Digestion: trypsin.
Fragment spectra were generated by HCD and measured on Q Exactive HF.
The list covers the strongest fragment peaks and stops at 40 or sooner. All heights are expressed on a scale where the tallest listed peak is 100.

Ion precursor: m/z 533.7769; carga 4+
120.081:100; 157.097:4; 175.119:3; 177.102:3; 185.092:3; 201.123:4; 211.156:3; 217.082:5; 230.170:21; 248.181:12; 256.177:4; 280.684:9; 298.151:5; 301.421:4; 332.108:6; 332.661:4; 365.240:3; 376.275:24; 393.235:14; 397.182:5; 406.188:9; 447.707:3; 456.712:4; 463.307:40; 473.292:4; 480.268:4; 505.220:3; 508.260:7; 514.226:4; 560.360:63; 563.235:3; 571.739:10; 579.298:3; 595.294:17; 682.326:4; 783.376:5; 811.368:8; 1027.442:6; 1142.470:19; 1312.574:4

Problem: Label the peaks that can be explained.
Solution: y1 +K(tmt) = 376.275, y2 +S = 463.307, y3 +P = 560.360, y3^2+ = 280.684, b2 +RV = 256.177, b3 +H = 393.235, b4 +S = 480.268, b5 +D = 595.294, b5^2+ = 298.151, b6 +S = 682.326, b7 +E = 811.368, b7^2+ = 406.188, b8^2+ +T = 456.712, b9 +D = 1027.442, b9^2+ = 514.226, b10 +D = 1142.470, b10^2+ = 571.739, b12 +IG = 1312.574, b2-17^2+ = 120.081, b6-18^2+ = 332.661, b7-18^2+ = 397.182, b8-18^2+ = 447.707, b9-18^2+ = 505.220, a3 = 365.240, a7 = 783.376, internal PS-28 = 157.097, internal PS = 185.092, internal SE = 217.082, internal DSE = 332.108, cleaved tag = 230.170

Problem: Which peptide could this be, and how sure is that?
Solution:
  RVHSDSETDDIGFIPSK(tmt), 0.99

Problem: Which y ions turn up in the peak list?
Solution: y1, y2 and y3.